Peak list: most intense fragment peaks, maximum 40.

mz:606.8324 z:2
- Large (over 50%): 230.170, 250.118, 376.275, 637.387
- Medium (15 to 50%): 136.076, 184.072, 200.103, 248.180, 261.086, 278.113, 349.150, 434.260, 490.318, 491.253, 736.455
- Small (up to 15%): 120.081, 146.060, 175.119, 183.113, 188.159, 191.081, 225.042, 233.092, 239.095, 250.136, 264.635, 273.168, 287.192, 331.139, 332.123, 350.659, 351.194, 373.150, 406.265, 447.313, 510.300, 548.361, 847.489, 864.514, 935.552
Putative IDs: {"NYAQVFNK(tmt)": 0.99}
Monoisotopic mass: 1211.6502 Da | Precursor error: +0.1 ppm | Backbone bonds with an ion: 6 of 7 | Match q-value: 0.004 | Source protein: eIF5-mimic protein 1 (BZW2, Q9Y6E2) | Position in protein: 110-117 | Taxon: Homo sapiens | Precursor neutral mass: 1211.650 Da | Residues whose order the peaks leave open: N1-Y2
Peak identities: 120.081 imm. F; 136.076 imm. Y; 200.103 AQ internal; 230.170 intact tag; 250.118 a2; 261.086 b2-NH3; 278.113 b2; 331.139 b3-H2O; 332.123 b3-NH3; 349.150 b3; 376.275 y1; 490.318 y2; 637.387 y3; 736.455 y4; 847.489 y5-NH3; 864.514 y5; 935.552 y6

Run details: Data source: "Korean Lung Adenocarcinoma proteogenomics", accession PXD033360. The sample analysed here came from Homo sapiens. Sample conditions: material: lung tissue; clinical group: never-smoker lung adenocarcinoma without EGFR or ALK alteration; extract: tryptic peptides, high-pH reversed-phase fraction, global proteome; fraction: 17. Cleaved with trypsin. The peptide ions were fragmented by HCD; the mass spectrometer was Q Exactive.